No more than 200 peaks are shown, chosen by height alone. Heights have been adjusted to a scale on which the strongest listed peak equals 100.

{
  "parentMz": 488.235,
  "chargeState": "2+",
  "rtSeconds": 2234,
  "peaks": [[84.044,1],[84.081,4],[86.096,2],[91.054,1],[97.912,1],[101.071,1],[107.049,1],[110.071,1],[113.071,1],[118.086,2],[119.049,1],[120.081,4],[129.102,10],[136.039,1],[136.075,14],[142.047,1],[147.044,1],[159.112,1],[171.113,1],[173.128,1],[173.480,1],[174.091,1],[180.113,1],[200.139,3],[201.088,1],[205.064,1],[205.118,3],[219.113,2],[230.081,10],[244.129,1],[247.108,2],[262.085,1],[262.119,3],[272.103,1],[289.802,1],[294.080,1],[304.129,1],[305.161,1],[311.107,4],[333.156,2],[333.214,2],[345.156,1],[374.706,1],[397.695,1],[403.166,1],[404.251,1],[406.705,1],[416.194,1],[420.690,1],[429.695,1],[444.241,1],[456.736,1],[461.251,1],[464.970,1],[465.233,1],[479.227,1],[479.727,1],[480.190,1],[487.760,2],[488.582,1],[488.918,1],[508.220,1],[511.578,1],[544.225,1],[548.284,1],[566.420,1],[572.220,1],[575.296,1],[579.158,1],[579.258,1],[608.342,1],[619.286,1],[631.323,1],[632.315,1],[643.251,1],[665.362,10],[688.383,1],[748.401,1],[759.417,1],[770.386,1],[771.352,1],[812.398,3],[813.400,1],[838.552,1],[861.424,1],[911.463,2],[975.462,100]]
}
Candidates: {"YM[Oxidation]GGFAKSV": "confident"}
Mods: oxidation on M2; Monoisotopic mass: 974.4532 Da; Intensity explained: 73%; Cleavages seen: 7 of 8; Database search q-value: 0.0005; Measured neutral mass: 974.455 Da; Order taken from the database: G4-F5
Peak labels: 84.081 [imm(K-NH3)] | 118.086 [y1+] | 120.081 [imm(F)] | 136.075 [imm(Y)] | 205.118 [y2+] | 247.108 [b2-CH4SO+] | 262.085 [M[Oxidation]GG internal] | 262.119 [GGF internal] | 304.129 [b3-CH4SO+] | 311.107 [b2+] | 333.156 [GGFA internal] | 333.214 [y3+] | 374.706 [y8-CH4SO++] | 397.695 [y8-H2O++] | 404.251 [y4+] | 406.705 [y8++] | 420.690 [b8-H2O++] | 429.695 [b8++] | 479.227 [prec-H2O++] | 508.220 [b5-CH4SO+] | 544.225 [a5+] | 572.220 [b5+] | 579.258 [b6-CH4SO+] | 608.342 [y6+] | 643.251 [b6+] | 665.362 [y7+] | 748.401 [y8-CH4SO+] | 771.352 [b7+] | 812.398 [y8+] | 813.400 [y8+ iso1] | 975.462 [prec+]

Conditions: The material is from Homo sapiens. The sample: run type: fraction series; strain: SK-N-MC expressing HLA-A*02:01; material: cells; health: Ewing sarcoma; treatment: untreated; extract: HLA class I peptides (bb7.2 immunoprecipitation); fraction: 8. Proteolytic digestion was not part of the sample preparation. Spectrometer: Orbitrap Fusion.